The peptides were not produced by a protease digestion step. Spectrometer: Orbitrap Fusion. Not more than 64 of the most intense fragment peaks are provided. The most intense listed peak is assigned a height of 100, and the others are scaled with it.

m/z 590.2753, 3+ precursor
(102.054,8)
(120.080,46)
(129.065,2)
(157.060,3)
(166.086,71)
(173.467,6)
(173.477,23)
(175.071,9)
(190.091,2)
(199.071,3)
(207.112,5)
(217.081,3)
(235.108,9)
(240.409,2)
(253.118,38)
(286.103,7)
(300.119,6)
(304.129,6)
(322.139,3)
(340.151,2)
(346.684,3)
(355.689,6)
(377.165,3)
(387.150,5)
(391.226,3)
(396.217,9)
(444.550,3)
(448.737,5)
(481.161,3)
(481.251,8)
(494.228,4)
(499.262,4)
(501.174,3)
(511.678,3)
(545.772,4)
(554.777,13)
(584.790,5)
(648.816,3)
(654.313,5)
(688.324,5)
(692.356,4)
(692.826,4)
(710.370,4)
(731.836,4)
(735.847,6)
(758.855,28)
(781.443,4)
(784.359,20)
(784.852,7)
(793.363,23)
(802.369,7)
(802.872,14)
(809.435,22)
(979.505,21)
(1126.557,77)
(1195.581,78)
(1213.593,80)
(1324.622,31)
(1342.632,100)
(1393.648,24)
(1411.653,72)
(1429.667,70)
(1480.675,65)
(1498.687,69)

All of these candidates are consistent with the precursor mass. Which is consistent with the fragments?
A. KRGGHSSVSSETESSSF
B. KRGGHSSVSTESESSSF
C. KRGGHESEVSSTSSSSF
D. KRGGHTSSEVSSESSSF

B, that is, KRGGHSSVSTESESSSF. How many b and y ions does each candidate match? 12 for A, 14 for B, 7 for C and 9 for D.

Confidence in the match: 0.99
Identified fragments: y1 at 166.086, y2 at 253.118, y3 at 340.151, b7 at 710.370, b7^2+ at 355.689, b8 at 809.435, b9^2+ at 448.737, b10^2+ at 499.262, b11 at 1126.557, b12 at 1213.593, b13 at 1342.632, b14 at 1429.667, b15^2+ at 758.855, b16^2+ at 802.369, y2-H2O at 235.108, y3-H2O at 322.139, b7-H2O at 692.356, b7-H2O^2+ at 346.684, b8-H2O^2+ at 396.217, b10-H2O at 979.505, b11-H2O^2+ at 554.777, b12-H2O at 1195.581, b13-H2O at 1324.622, b14-H2O at 1411.653, b15-H2O at 1498.687, b16-H2O^2+ at 793.363, a8 at 781.443, internal-SS-H2O at 157.060, internal-SS at 175.071, internal-ES-H2O at 199.071, internal-ES at 217.081, immonium E at 102.054, immonium F at 120.080